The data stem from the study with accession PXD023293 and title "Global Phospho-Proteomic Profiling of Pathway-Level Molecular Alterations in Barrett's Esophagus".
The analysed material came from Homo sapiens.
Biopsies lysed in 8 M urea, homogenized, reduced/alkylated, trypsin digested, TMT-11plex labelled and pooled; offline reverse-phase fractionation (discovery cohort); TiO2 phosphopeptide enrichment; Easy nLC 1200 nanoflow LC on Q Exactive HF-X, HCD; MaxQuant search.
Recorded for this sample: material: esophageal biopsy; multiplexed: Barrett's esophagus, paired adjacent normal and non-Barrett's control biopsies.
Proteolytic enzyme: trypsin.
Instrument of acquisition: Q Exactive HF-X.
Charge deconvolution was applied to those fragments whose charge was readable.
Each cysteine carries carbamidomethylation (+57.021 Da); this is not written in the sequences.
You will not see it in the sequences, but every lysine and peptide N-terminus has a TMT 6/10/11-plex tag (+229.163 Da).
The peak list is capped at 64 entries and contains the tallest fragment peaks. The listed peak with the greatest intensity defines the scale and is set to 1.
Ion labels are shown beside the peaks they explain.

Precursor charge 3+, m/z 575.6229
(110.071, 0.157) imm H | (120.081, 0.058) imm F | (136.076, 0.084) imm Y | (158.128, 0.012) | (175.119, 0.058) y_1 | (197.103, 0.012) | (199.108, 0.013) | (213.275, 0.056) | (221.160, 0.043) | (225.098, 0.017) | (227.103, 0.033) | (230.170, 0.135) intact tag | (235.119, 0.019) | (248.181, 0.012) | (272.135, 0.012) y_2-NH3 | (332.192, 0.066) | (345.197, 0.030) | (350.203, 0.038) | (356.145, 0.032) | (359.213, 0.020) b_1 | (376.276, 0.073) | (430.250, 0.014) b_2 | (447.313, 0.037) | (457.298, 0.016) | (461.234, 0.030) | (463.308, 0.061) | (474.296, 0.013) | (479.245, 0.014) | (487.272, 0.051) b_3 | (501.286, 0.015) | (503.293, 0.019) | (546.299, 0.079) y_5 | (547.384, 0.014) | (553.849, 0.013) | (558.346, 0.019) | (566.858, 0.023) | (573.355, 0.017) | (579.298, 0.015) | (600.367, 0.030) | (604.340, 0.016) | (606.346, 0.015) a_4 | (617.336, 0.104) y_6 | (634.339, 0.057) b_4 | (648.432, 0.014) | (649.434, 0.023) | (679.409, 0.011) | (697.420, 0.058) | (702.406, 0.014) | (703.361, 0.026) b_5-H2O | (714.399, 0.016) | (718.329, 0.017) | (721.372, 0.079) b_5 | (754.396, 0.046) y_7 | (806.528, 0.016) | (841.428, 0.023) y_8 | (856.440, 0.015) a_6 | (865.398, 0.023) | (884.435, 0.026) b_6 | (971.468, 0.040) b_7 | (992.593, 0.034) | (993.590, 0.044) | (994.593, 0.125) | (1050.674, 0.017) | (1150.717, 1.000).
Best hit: EAGFSYSHAGLSNR (99%)
PTMs: only the fixed ones; Elemental formula: C72[13C]4H114N21[15N]O24; Precursor mass error: -0.7 ppm; Share of listed intensity explained: 33%; Protein match: Phosphatidylinositol 4,5-bisphosphate 3-kinase catalytic subunit alpha isoform (PIK3CA, P42336); Taxon: Homo sapiens; Observed mass: 1723.847 Da